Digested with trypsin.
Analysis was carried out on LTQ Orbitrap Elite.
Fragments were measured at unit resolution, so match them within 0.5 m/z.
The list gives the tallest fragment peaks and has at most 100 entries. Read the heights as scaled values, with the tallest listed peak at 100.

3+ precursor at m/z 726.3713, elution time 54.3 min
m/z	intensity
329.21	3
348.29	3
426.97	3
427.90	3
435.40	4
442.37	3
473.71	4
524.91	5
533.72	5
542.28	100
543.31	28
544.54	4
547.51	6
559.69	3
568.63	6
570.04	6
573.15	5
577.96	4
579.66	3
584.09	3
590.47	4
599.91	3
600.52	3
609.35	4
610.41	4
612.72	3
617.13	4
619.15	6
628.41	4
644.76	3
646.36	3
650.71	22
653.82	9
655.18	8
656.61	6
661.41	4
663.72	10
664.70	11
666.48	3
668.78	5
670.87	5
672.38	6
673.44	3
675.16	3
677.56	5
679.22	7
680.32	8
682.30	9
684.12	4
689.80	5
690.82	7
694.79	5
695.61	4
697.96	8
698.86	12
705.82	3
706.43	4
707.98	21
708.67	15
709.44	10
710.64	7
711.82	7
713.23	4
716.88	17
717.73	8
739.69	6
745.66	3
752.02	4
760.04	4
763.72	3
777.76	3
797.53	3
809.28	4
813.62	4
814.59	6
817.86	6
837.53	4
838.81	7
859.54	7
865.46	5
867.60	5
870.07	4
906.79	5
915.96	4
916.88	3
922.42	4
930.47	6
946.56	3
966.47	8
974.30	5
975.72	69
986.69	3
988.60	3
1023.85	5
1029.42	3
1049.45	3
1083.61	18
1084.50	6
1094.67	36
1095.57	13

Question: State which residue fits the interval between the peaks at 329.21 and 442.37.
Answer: The interval measures 113.16 and matches leucine or isoleucine (L/I), residue mass 113.08.

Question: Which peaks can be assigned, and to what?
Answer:
mz,ion
329.21,y3
442.37,y4
814.59,y8
1083.61,y11
542.28,y11(2+)
975.72,y18(2+)
650.71,y18(3+)
922.42,b7
1094.67,b9
653.82,b11(2+)
682.30,b12(2+)
966.47,y18-H2O(2+)
716.88,b13-H2O(2+)
1084.50,y11 M+1
1095.57,b9 M+1

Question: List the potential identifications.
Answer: LNPDRYYTAPDGSALTLPGR
Match confidence: near certain, 99%
Other contenders: none

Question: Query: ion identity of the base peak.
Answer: The m/z 542.28 peak is y11(2+), meaning the last 11 residues (PDGSALTLPGR), charge 2+.

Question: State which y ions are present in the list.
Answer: y3, y4, y8, y11 and y18.